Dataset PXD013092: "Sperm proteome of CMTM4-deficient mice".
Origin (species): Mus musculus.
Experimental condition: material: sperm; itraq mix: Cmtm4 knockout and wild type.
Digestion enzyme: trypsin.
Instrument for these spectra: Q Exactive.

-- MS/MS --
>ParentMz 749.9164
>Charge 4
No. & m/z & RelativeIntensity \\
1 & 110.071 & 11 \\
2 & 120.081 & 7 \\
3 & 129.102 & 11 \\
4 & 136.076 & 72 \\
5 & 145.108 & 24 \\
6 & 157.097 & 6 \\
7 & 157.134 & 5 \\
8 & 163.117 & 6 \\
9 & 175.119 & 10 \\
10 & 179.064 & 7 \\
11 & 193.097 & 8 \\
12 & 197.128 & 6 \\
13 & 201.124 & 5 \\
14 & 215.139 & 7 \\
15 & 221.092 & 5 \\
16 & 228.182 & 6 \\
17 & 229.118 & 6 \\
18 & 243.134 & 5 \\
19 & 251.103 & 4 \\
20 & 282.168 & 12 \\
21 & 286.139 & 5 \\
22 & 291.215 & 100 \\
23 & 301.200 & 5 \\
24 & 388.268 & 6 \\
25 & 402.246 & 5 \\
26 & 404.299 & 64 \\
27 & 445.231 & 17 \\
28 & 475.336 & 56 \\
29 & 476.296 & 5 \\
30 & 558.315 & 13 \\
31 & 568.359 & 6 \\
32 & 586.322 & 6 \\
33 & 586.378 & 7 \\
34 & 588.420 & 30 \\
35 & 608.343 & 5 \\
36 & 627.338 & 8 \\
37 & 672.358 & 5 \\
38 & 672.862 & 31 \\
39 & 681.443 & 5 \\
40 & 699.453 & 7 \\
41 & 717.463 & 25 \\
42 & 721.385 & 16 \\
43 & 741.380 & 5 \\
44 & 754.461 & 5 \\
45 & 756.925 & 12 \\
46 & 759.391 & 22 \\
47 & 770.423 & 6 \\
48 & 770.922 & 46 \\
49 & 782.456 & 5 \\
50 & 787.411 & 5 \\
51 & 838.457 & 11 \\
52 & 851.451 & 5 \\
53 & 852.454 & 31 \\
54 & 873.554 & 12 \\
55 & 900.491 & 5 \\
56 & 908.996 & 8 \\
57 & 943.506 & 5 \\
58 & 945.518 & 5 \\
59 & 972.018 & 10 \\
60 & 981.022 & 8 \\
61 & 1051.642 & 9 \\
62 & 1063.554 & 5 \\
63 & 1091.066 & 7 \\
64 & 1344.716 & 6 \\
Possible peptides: {"(itraq4)-HYISNPSK(itraq4)EPVYLSGYGVELAIK(itraq4)": 0.99}
Intensity explained: 83%
Cleavages seen: 18 of 22
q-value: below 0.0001
Organism: Mus musculus
Neutral mass: 2995.636 Da
Order not fixed by the main ion series: S4-N5, P6-K8, S14-G15
Identified fragments: 110.071 -> H immonium, 129.102 -> internal GV-CO, 136.076 -> Y immonium, 145.108 -> cleaved tag, 157.097 -> internal GV, 193.097 -> internal GY-CO, 197.128 -> internal PV, 201.124 -> internal IS, 215.139 -> internal EL-CO, 221.092 -> internal GY, 229.118 -> internal VE, 243.134 -> internal EL, 282.168 -> b1, 286.139 -> internal GVE, 291.215 -> y1, 402.246 -> internal K(itraq4)E, 404.299 -> y2, 445.231 -> b2, 475.336 -> y3, 558.315 -> b3, 588.420 -> y4, 608.343 -> b8(2+), 627.338 -> b4-H2O, 672.862 -> b9(2+), 699.453 -> y5-H2O, 717.463 -> y5, 721.385 -> b10(2+), 741.380 -> b5-H2O, 759.391 -> b5, 770.922 -> b11(2+), 782.456 -> internal PSK(itraq4)EPV, 852.454 -> b12(2+), 873.554 -> y7, 900.491 -> b13-NH3(2+), 908.996 -> b13(2+), 943.506 -> b14-H2O(2+), 972.018 -> b15-H2O(2+), 981.022 -> b15(2+), 1091.066 -> b17(2+), 1344.716 -> b9